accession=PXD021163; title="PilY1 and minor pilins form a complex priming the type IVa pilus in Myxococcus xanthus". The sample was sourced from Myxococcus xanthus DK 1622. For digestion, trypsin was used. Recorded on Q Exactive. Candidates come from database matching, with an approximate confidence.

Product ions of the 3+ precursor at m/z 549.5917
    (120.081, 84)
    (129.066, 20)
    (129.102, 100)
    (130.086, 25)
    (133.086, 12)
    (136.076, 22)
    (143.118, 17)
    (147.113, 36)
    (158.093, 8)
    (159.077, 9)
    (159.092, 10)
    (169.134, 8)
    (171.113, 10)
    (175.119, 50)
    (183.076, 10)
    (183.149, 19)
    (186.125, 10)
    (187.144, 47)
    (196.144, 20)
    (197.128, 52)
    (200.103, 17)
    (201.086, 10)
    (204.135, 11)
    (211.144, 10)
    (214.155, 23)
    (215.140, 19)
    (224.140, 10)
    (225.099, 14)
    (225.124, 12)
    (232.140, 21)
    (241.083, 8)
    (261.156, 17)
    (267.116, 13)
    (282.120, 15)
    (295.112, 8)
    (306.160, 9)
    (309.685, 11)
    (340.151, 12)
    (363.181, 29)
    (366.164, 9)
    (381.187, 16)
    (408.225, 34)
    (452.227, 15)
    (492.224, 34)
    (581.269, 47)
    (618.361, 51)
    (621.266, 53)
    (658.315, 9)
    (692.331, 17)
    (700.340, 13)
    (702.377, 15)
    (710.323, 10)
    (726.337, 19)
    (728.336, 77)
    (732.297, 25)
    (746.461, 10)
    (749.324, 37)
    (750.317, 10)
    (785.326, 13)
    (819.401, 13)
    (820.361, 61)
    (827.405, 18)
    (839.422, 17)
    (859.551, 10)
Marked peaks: 175.119 y1; 232.140 y2; 363.181 y3; 492.224 y4; 621.266 y5; 749.324 y6; 820.361 y7; 225.099 b2; 282.120 b3; 381.187 b4; 452.227 b5; 581.269 b6; 728.336 b7; 827.405 b8; 158.093 y1-17; 732.297 y6-17; 366.164 y6-18^2; 710.323 b7-18; 700.340 a7; 143.118 VA-28 internal; 171.113 VA internal; 183.076 AE-18 internal; 200.103 AQ internal; 201.086 AE internal; 120.081 imm F
ID: SHGVAEFVAQEEMGR - 99%
Modifications: none
Theoretical neutral mass: 1645.7519 Da
Matched intensity: 48%
Stretches of unproven order: S1-H2